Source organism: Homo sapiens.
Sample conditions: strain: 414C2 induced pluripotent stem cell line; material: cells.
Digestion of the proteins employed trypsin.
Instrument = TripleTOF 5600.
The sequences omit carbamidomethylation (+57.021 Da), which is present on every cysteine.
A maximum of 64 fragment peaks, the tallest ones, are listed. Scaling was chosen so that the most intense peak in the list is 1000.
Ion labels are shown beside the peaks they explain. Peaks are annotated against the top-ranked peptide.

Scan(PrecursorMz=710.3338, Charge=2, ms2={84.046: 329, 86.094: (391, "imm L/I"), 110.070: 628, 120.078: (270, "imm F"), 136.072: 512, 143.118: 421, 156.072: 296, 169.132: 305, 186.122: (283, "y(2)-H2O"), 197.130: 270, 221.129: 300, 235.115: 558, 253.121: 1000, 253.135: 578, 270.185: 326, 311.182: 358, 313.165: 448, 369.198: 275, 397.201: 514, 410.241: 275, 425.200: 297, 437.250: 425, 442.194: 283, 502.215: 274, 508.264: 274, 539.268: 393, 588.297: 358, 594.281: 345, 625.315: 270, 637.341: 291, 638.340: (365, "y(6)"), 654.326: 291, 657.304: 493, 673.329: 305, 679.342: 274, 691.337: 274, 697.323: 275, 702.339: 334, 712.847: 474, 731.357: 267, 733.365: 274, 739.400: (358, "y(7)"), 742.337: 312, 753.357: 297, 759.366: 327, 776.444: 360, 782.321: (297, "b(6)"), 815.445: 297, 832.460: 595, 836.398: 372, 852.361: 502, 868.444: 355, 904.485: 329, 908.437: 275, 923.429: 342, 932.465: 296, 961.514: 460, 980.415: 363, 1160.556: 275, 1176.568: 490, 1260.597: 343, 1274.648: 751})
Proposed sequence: LFECMTLAYSGK
Reliability: 60%
Runners-up: something unlisted, probability 40%
Measured neutral mass: 1418.653 Da